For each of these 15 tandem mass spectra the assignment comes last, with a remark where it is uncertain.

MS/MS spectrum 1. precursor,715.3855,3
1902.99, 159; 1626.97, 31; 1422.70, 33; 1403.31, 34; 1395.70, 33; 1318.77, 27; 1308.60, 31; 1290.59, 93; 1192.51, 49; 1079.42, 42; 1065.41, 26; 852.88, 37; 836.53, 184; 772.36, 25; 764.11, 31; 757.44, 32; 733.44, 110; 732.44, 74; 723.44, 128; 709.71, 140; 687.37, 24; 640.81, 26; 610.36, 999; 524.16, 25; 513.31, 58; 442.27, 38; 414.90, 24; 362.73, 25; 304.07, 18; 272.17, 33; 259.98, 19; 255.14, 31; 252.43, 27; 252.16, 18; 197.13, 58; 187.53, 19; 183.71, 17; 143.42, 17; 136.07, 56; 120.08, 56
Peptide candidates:
#1 QLEDALTGMDLVIIPAGIPR + a sodium ion in place of a proton (+21.982 Da) (site open) (confidence 40%)
#2 none of these (confidence 60%)
Observed mass: 2143.135 Da
Fragment assignments: 255.14 (y2-NH3) | 272.17 (y2) | 442.27 (y4) | 513.31 (y5) | 610.36 (y6) | 687.37 (y13++) | 709.71 (parent-NH3+++) | 723.44 (y7) | 836.53 (y8) | 1079.42 (b10-NH3) | 1192.51 (b11-NH3) | 1290.59 (b12-H2O) | 1308.60 (b12) | 1902.99 (y18)

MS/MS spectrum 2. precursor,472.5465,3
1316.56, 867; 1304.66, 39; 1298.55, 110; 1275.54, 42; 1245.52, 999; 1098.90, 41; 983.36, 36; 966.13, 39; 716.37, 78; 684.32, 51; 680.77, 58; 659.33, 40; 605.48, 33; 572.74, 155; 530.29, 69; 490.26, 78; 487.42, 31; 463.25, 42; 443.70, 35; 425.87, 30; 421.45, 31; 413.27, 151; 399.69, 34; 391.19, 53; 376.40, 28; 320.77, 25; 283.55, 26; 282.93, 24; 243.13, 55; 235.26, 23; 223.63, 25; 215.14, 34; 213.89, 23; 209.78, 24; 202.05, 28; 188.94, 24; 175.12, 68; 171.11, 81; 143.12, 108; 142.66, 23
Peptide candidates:
#1 VATEESSAEVTDR with a sodium ion in place of a proton (+21.982 Da); the site is not settled (confidence 90%)
Organism: Arabidopsis thaliana
Observed mass: 1414.618 Da
Fragment assignments: 143.12 (a2) | 171.11 (b2) | 175.12 (y1) | 391.19 (y3) | 443.70 (y8++) | 490.26 (y4) | 572.74 (y10++) | 1245.52 (y11) | 1298.55 (y12-H2O) | 1316.56 (y12)

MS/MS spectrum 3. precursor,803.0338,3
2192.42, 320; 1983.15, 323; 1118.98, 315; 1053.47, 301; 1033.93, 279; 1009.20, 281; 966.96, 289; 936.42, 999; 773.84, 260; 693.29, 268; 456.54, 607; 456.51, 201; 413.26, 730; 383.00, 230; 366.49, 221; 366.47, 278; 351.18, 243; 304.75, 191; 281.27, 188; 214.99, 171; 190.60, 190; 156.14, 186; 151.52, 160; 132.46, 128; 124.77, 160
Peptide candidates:
#1 GLMSFPLDGNNSTDFIEDWVK + a sodium ion in place of a proton (+21.982 Da) (site open) (confidence 40%)
#2 none of these (confidence 60%)
Observed mass: 2406.080 Da
Fragment assignments: 773.84 (y13++) | 936.42 (y16++) | 1053.47 (y18++) | 1118.98 (y19++)

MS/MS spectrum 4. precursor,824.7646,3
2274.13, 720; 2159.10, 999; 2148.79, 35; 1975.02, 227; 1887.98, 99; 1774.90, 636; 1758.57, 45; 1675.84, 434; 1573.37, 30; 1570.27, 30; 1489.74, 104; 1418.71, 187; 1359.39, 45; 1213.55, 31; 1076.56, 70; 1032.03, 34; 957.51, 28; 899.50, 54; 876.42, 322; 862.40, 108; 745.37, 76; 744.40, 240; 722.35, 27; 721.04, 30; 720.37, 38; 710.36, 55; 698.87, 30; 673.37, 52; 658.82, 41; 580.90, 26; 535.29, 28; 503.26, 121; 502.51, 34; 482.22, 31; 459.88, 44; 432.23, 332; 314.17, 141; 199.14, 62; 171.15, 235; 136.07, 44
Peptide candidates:
#1 VVDPSSIVSVAPVGGENVAAVAPGMK + a sodium ion in place of a proton (+21.982 Da) (site open) (confidence 90%)
Observed mass: 2471.272 Da
Fragment assignments: 171.15 (a2) | 199.14 (b2) | 314.17 (b3) | 432.23 (y4) | 503.26 (y5) | 673.37 (y7) | 720.37 (y23+++) | 744.40 (y8) | 745.37 (y16++) | 957.51 (y10) | 1418.71 (y15) | 1489.74 (y16) | 1675.84 (y18) | 1774.90 (y19) | 1887.98 (y20) | 1975.02 (y21) | 2159.10 (y23) | 2274.13 (y24)

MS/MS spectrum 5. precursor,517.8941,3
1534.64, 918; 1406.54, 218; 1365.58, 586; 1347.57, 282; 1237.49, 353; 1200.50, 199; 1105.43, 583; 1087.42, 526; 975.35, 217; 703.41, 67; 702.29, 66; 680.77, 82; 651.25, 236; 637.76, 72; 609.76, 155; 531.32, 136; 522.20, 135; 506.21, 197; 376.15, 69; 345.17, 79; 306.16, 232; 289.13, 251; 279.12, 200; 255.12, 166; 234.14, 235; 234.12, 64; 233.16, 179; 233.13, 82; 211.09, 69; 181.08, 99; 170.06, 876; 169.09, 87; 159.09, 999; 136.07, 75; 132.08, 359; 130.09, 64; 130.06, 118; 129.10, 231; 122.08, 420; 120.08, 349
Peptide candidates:
#1 WFLPYDDTLESK and a calcium ion in place of two protons (+37.947 Da), position not fixed by the fragments (confidence 40%)
#2 none of these (confidence 60%)
Observed mass: 1550.660 Da
Fragment assignments: 120.08 (Imm-F) | 129.10 (y1-H2O) | 130.09 (y1-NH3) | 136.07 (Imm-Y) | 159.09 (Imm-W) | 234.14 (y2) | 306.16 (a2) | 345.17 (y3-H2O) | 376.15 (internal PYD) | 609.76 (y10++) | 975.35 (b7) | 1087.42 (y9-H2O) | 1105.43 (y9) | 1200.50 (y10-H2O) | 1347.57 (y11-H2O) | 1365.58 (y11)

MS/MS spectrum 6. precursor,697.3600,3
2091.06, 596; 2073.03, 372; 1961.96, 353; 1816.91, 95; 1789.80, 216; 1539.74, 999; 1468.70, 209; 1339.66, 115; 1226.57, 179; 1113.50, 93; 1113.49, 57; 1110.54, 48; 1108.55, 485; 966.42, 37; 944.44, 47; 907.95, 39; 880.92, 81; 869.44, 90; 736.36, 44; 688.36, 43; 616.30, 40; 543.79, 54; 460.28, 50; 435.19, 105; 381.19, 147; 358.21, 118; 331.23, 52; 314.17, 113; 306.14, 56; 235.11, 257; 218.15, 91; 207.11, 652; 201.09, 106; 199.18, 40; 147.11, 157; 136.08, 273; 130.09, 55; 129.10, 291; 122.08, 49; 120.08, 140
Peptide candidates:
#1 KFETLSYLPDLSDVELAK with a sodium ion in place of a proton (+21.982 Da) (unlocalised) (confidence 90%)
Observed mass: 2089.058 Da
Fragment assignments: 120.08 (Imm-F) | 129.10 (y1-H2O) | 130.09 (y1-NH3) | 136.08 (Imm-Y) | 147.11 (y1) | 218.15 (y2) | 314.17 (internal ELA) | 331.23 (y3) | 460.28 (y4) | 688.36 (b6-H2O) | 736.36 (y13++) | 869.44 (b7) | 907.95 (y16++) | 1108.55 (y10) | 1961.96 (y17)

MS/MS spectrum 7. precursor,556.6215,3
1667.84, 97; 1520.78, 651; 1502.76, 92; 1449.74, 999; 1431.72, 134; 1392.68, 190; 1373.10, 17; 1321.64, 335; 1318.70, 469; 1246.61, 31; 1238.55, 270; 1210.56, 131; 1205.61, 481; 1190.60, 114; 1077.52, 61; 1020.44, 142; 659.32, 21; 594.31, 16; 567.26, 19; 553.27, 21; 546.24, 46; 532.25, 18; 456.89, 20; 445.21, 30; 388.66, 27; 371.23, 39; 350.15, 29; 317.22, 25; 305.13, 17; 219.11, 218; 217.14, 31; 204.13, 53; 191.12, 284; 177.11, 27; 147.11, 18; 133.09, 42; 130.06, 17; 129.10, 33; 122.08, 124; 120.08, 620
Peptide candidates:
#1 FAMLGAAGAIAPEILGK and a calcium ion in place of two protons (+37.947 Da), position not fixed by the fragments (confidence 90%)
Observed mass: 1666.843 Da
Fragment assignments: 120.08 (Imm-F) | 129.10 (y1-H2O) | 147.11 (y1) | 191.12 (a2) | 204.13 (y2) | 219.11 (b2) | 317.22 (y3) | 350.15 (b3) | 594.31 (y13-H2O++) | 1205.61 (y13) | 1210.56 (a13) | 1238.55 (b13) | 1318.70 (y14) | 1431.72 (y15-H2O) | 1449.74 (y15) | 1502.76 (y16-H2O) | 1520.78 (y16) | 1667.84 (parent)

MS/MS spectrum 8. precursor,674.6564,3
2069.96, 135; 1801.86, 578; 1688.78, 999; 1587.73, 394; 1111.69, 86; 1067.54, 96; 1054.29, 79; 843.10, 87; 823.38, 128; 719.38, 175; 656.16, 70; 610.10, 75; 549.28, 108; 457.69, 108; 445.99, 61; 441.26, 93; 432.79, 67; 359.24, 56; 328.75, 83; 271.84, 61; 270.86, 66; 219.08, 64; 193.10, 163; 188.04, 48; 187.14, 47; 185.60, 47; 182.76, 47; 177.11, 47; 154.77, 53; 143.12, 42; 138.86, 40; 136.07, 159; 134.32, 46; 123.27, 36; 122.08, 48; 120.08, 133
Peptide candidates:
#1 GYITAQEEFLEGITWSR + a sodium ion in place of a proton (+21.982 Da) (site open) (confidence 35%)
#2 none of these (confidence 65%)
Observed mass: 2020.947 Da
Fragment assignments: 120.08 (Imm-F) | 136.07 (Imm-Y) | 193.10 (a2) | 549.28 (y4) | 719.38 (y6) | 1587.73 (y13) | 1688.78 (y14) | 1801.86 (y15)

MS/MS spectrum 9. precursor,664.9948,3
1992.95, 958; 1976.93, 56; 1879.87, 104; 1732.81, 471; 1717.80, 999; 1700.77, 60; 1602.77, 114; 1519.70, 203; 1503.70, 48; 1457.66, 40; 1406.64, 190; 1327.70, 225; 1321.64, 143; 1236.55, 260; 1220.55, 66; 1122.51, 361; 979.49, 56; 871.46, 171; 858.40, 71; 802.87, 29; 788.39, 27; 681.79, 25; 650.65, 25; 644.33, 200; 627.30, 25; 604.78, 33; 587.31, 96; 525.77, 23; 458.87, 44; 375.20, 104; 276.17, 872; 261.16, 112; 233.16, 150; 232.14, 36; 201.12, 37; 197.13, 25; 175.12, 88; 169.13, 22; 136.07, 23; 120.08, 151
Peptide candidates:
#1 IFNVLGEPVDNLGPVDTR plus a calcium ion in place of two protons (+37.947 Da), site not determined (confidence 90%)
Organism: Arabidopsis thaliana
Observed mass: 1991.963 Da
Fragment assignments: 120.08 (Imm-F) | 169.13 (internal PV-CO) | 175.12 (y1) | 197.13 (internal PV) | 233.16 (a2) | 261.16 (b2) | 276.17 (y2) | 375.20 (b3) | 587.31 (y5) | 627.30 (y6-NH3) | 644.33 (y6) | 858.40 (y16-NH3++) | 871.46 (y8) | 1122.51 (b10) | 1220.55 (y11) | 1236.55 (b11) | 1406.64 (b13) | 1503.70 (b14) | 1519.70 (y14) | 1602.77 (b15) | 1700.77 (b16-NH3) | 1717.80 (b16) | 1732.81 (y16) | 1879.87 (y17) | 1992.95 (parent)

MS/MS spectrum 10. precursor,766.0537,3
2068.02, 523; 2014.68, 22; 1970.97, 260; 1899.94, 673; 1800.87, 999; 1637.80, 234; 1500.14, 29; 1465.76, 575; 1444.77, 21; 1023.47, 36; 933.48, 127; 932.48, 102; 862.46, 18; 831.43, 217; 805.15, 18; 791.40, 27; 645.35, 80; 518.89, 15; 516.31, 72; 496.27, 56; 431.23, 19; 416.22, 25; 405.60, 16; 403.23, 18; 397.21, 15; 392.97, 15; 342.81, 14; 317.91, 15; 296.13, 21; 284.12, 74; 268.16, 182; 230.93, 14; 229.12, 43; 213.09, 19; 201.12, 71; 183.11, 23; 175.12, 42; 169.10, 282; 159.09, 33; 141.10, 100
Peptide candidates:
#1 LDPAVYGDPTSLITWEIVER and a sodium ion in place of a proton (+21.982 Da), position not fixed by the fragments (confidence 90%)
Observed mass: 2295.139 Da
Fragment assignments: 141.10 (internal PA-CO) | 159.09 (Imm-W) | 169.10 (internal PA) | 175.12 (y1) | 201.12 (a2) | 213.09 (internal DP) | 229.12 (b2) | 268.16 (internal PAV) | 284.12 (internal DPA) | 397.21 (b4) | 403.23 (y3) | 416.22 (y6++) | 431.23 (internal PAVY) | 496.27 (b5) | 516.31 (y4) | 645.35 (y5) | 831.43 (y6) | 932.48 (y7) | 1637.80 (y14) | 1800.87 (y15) | 1899.94 (y16) | 1970.97 (y17) | 2068.02 (y18)

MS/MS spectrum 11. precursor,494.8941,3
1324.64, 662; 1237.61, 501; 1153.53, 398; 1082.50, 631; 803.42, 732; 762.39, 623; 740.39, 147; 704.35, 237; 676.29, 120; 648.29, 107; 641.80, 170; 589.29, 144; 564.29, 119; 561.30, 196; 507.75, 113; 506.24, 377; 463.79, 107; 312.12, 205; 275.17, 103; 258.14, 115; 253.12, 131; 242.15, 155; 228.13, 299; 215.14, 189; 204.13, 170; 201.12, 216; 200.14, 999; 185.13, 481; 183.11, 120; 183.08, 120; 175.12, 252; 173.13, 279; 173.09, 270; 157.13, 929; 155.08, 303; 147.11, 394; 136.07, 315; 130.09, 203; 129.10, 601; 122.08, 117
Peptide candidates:
#1 EAEAASLAEDAQQK and a sodium ion in place of a proton (+21.982 Da), position not fixed by the fragments (confidence 90%)
Observed mass: 1481.660 Da
Fragment assignments: 129.10 (y1-H2O) | 130.09 (y1-NH3) | 147.11 (y1) | 173.09 (a2) | 183.08 (b2-H2O) | 258.14 (y2-NH3) | 275.17 (y2) | 312.12 (b3-H2O) | 506.24 (y9++) | 589.29 (y5) | 641.80 (y12++) | 1082.50 (y10) | 1153.53 (y11)

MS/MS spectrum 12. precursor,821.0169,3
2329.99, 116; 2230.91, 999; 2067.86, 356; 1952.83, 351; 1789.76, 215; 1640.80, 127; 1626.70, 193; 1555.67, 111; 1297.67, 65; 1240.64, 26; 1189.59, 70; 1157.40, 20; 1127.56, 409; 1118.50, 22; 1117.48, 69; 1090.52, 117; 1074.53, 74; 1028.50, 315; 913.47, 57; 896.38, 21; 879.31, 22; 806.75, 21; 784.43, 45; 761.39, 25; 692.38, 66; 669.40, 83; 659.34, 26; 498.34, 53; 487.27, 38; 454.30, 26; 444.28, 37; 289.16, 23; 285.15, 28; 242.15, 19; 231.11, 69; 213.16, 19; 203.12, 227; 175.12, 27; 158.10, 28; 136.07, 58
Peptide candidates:
#1 MVYDYYASGAEDQWTLQENR, carrying a sodium ion in place of a proton (+21.982 Da) at an undetermined site (confidence 90%)
Observed mass: 2460.029 Da
Fragment assignments: 136.07 (Imm-Y) | 175.12 (y1) | 203.12 (a2) | 231.11 (b2) | 242.15 (internal LQ) | 289.16 (y2) | 659.34 (y5) | 1074.53 (y8) | 1555.67 (y13) | 1626.70 (y14) | 1789.76 (y15) | 1952.83 (y16) | 2067.86 (y17) | 2230.91 (y18) | 2329.99 (y19)

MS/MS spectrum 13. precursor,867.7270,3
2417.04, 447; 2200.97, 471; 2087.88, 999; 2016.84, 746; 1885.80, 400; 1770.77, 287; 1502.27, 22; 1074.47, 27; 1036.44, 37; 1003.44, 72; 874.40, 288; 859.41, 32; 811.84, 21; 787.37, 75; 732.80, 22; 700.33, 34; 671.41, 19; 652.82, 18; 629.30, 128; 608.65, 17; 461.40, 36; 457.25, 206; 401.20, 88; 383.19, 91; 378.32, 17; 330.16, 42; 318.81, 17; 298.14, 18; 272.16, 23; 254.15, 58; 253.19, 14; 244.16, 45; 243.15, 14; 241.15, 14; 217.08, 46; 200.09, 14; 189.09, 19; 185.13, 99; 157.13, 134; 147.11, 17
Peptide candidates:
#1 ALSELAMDSSTTLNAAESSAGDGAGPR and a sodium ion in place of a proton (+21.982 Da), position not fixed by the fragments (confidence 90%)
Observed mass: 2600.159 Da
Fragment assignments: 157.13 (a2) | 185.13 (b2) | 189.09 (internal ST) | 217.08 (internal SE) | 244.16 (a3) | 254.15 (b3-H2O) | 272.16 (b3) | 330.16 (internal LSE) | 383.19 (b4-H2O) | 401.20 (b4) | 457.25 (y5) | 629.30 (y7) | 700.33 (y8) | 787.37 (y9) | 874.40 (y10) | 1003.44 (y11) | 1074.47 (y12) | 1885.80 (y20) | 2016.84 (y21) | 2087.88 (y22) | 2200.97 (y23) | 2417.04 (y25)

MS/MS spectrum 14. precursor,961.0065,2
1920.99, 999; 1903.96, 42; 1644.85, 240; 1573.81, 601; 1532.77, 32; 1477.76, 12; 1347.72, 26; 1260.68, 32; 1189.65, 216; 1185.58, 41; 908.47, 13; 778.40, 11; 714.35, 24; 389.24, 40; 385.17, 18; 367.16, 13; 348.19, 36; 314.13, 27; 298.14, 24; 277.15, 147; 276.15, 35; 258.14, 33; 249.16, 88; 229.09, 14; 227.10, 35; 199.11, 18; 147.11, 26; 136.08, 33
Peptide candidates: unidentified
Observed mass: 1919.998 Da

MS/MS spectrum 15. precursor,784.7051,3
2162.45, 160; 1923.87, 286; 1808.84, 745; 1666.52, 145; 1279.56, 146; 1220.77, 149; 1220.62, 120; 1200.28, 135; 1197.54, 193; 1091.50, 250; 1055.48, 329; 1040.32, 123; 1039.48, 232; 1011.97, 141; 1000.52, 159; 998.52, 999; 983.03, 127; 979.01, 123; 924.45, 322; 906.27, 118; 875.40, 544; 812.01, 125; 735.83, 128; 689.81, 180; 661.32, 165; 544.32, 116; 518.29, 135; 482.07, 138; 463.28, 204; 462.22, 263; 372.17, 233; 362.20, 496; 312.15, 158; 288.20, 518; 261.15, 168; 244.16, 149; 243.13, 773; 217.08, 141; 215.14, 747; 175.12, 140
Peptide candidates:
#1 LESVDTSAVEPEVVAAESGSEPK with a sodium ion in place of a proton (+21.982 Da); the site is not settled (confidence 40%)
#2 none of these (confidence 60%)
Observed mass: 2351.093 Da
Fragment assignments: 215.14 (a2) | 243.13 (b2) | 244.16 (y2) | 312.15 (b3-H2O) | 661.32 (y13++) | 875.40 (y9) | 1011.97 (y20++) | 1055.48 (y21++) | 1279.56 (b12) | 1808.84 (y18) | 1923.87 (y19)

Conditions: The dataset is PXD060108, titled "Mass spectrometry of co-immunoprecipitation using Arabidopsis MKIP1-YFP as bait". Taxonomy: Arabidopsis thaliana. Co-immunoprecipitation with anti-YFP beads coupled to shotgun proteomics was used to identify proteins bound to the plastid protein MKIP1 in Arabidopsis lines expressing MKIP1-YFP, with untransformed wild-type (Col-0) plants as controls. Three independent experiments with multiple replicate plants were analysed separately. For digestion, trypsin was used. Acquisition instrument: Q Exactive. Processing: isotope clusters collapsed and converted to charge 1; other peaks left as measured.